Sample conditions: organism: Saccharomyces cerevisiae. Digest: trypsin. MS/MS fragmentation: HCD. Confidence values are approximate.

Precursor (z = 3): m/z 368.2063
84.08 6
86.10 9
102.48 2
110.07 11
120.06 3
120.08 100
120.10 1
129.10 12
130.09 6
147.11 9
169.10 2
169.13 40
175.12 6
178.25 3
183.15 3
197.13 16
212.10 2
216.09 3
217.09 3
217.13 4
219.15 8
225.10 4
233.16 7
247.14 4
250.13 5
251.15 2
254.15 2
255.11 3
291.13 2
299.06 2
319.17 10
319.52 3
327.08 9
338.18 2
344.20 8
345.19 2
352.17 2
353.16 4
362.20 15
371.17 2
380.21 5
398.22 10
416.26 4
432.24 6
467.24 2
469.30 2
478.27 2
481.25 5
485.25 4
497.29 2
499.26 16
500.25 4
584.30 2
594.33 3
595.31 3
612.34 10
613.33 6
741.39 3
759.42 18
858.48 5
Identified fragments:
84.08 → imm. K-NH3
86.10 → imm. L/I
110.07 → imm. H
120.08 → imm. F
129.10 → y1-H2O
130.09 → y1-NH3
147.11 → y1
169.13 → internal-PV-CO
197.13 → internal-PV
217.13 → a2
219.15 → internal-VF-CO
225.10 → internal-HS
247.14 → internal-VF
250.13 → y4++
251.15 → internal-IH
338.18 → internal-IHS
344.20 → b3
362.20 → y3
380.21 → y6++
398.22 → internal-FIH
478.27 → y8++
481.25 → y4-H2O
485.25 → internal-FIHS
499.26 → y4
594.33 → y5-H2O
595.31 → y5-NH3
612.34 → y5
741.39 → b6
759.42 → y6
858.48 → y7
Suggested sequence: FPVFIHSQK
Conf.: 99%
Precursor error: -0.0 ppm; Share of listed intensity explained: 77%; Bonds covered: 7 of 8; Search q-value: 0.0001; Observed mass: 1101.597 Da; Order taken from the database: S7-Q8